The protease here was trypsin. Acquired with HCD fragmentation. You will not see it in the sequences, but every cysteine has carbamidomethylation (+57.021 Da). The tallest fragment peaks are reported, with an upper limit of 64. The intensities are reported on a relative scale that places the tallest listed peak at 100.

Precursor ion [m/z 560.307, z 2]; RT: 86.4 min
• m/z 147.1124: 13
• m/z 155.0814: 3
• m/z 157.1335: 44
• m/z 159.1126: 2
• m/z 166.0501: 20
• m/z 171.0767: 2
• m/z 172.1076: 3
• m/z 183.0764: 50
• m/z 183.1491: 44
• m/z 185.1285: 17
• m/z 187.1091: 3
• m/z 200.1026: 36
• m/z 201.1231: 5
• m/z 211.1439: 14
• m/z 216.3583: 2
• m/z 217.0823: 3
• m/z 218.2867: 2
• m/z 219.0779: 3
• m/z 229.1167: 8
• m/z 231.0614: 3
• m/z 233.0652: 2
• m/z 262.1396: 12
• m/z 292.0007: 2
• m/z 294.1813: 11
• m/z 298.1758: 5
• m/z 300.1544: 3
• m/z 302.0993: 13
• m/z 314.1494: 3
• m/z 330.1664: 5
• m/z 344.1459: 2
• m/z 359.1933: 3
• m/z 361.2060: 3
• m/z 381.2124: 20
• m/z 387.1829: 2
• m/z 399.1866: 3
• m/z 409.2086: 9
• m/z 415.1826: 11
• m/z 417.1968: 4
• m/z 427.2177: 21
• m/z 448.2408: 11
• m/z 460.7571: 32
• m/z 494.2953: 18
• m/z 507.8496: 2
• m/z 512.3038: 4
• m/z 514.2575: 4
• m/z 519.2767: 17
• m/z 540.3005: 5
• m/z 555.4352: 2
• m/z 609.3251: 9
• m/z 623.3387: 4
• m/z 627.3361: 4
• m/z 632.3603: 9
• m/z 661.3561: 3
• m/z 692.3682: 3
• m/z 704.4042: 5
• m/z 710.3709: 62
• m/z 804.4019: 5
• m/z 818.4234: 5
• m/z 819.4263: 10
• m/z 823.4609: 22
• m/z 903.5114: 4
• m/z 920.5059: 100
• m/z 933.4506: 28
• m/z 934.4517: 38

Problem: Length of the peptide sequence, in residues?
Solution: 10 amino acid residues.

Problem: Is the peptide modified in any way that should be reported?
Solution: No.

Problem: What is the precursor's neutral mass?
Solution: From (m/z − 1.00728) × 2 we get 1118.599 Da.

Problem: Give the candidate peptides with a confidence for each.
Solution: AQPISEISFK
Probability: 99%

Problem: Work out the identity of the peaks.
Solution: y1 at 147.1124; y2 at 294.1813; y3 at 381.2124; y4 at 494.2953; y5 at 623.3387; y6 at 710.3709; y7 at 823.4609; y8 at 920.5059; y8 2+ at 460.7571; b2 at 200.1026; b2-NH3 at 183.0764; a2 at 172.1076; internal PI-CO at 183.1491; internal IS at 201.1231; internal PI at 211.1439; internal SE at 217.0823; internal PIS at 298.1758; internal ISE at 330.1664; internal SEIS at 417.1968; internal PISE at 427.2177; internal PISEI at 540.3005; internal PISEIS at 627.3361